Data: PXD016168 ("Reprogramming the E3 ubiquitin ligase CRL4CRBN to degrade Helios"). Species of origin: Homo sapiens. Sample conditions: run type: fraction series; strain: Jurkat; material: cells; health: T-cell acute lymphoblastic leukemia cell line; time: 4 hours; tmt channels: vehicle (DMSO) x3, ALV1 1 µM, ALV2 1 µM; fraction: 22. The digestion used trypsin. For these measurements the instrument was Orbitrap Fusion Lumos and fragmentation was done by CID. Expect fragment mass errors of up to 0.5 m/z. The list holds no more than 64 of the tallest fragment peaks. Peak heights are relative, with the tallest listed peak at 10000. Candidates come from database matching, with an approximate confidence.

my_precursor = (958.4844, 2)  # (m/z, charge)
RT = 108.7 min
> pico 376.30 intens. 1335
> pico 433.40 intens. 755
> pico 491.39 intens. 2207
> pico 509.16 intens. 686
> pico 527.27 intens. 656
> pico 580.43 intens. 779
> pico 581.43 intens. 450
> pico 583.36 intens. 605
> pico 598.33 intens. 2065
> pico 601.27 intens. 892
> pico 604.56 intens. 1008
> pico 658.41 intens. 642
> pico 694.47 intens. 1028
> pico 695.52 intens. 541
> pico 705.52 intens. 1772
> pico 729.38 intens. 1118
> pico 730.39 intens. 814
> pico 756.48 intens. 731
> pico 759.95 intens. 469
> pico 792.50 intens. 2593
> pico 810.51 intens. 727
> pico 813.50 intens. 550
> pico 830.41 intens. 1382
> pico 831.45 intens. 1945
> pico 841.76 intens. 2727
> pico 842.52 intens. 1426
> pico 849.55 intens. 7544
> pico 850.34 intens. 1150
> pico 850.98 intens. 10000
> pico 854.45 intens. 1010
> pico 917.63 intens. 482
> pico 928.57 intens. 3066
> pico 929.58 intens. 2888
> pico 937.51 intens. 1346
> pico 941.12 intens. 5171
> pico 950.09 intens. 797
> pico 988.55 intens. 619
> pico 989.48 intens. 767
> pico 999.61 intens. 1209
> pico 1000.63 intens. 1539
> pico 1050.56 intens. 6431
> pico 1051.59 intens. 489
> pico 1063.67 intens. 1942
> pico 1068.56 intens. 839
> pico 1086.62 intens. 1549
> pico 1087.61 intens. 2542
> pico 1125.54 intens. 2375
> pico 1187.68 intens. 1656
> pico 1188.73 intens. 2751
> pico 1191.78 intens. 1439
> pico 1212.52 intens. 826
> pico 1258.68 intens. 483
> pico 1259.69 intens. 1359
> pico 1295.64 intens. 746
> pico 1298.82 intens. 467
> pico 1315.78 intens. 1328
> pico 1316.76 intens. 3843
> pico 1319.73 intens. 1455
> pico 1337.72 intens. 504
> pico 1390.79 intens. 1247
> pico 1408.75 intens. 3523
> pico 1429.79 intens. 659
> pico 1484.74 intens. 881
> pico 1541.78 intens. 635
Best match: TDPSSLGATSASFNFGK(tmt)
Confidence: 99%
Matched intensity: 19%
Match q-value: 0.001
Source protein: Nuclear pore complex protein Nup50 (NUP50, Q9UKX7)
Stretches of unproven order: T1-L6, S12-F13
Peak annotations: y1 at 376.30, y2 at 433.40, y3 at 580.43, y4 at 694.47, y6 at 928.57, y7 at 999.61, y8 at 1086.62, y9 at 1187.68, y10 at 1258.68, y11 at 1315.78, b6 at 601.27, b8 at 729.38, b9 at 830.41, b10 at 917.63, b11 at 988.55, y8-18 at 1068.56, y11-17 at 1298.82, b6-18 at 583.36, y4 13C at 695.52